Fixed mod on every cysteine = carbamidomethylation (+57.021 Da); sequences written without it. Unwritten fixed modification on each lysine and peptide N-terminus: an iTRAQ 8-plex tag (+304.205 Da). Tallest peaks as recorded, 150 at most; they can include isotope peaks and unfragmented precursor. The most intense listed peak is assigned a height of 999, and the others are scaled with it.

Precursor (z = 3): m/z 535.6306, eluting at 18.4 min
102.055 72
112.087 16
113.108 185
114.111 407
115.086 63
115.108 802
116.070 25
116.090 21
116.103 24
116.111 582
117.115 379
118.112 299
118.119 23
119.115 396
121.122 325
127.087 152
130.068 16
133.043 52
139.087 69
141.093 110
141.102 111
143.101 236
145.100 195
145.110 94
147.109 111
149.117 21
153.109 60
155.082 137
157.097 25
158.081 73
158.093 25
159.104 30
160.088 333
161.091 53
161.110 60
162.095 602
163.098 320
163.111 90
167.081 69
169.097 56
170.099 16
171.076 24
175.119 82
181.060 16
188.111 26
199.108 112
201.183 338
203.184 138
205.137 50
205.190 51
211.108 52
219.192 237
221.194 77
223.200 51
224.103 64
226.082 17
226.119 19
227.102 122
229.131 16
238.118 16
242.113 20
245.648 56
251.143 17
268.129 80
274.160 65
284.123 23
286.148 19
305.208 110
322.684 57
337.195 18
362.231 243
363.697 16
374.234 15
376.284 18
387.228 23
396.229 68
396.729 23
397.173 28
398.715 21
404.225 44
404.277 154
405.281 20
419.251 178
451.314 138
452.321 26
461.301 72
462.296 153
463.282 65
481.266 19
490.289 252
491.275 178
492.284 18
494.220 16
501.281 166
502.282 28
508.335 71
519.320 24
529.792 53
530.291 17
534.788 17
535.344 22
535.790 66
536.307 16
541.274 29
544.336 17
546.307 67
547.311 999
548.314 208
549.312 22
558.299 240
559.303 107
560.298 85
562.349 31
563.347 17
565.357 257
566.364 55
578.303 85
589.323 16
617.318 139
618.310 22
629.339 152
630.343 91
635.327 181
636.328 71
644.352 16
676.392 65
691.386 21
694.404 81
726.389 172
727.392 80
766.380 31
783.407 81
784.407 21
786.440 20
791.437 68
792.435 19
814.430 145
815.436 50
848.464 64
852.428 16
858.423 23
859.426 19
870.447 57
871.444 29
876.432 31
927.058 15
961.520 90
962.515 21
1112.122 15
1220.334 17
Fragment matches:
- 547.31: b4
- 115.11: reporter
- 116.11: reporter
- 114.11: reporter
- 119.12: reporter
- 117.12: reporter
- 121.12: reporter
- 118.11: reporter
- 565.36: y3
- 490.29: b3
- 362.23: b1
- 558.30: y9^2+
- 548.31: b4 isotope
- 113.11: reporter
- 419.25: b2
- 462.30: a3
- 814.43: b7
- 451.31: y1
- 305.21: whole tag
- 961.52: y7
- 694.40: y4
- 268.13: internal-GPP(ox)
- 102.06: imm E
- 508.34: y2
- 396.23: y5^2+
- 676.39: y4-H2O
- 848.46: y6
- 566.36: y3 isotope
- 529.79: y8^2+
- 815.44: b7 isotope
- 452.32: y1 isotope
- 116.10: reporter
- 284.12: internal-GPE
- 396.73: y5^2+ isotope
- 118.12: reporter
- 387.23: y5-H2O^2+
- 962.52: y7 isotope
- 786.44: a7
- 481.27: y7^2+
- 226.12: internal-AGP
- 530.29: y8^2+ isotope
- 494.22: internal-PP(ox)GPE
Peptide call: GGAGPP(ox)GPEGGK
P(correct): 90%
Lower-ranked matches: nothing close
Chemical formula: C55[13C]14H113N19[15N]2O22
Monoisotopic mass: 1603.8779 Da
Explained intensity: 48%
Cleavages seen: 11 of 11
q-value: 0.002
Organism: Homo sapiens
Neutral mass: 1603.870 Da
Stretches of unproven order: none

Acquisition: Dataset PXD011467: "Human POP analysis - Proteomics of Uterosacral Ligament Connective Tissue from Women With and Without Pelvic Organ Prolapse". Species sampled: Homo sapiens. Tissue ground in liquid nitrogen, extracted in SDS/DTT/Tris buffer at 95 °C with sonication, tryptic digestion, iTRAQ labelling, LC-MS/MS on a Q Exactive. Recorded for this sample: material: uterosacral ligament connective tissue. Proteins were digested with trypsin. Which instrument? Q Exactive.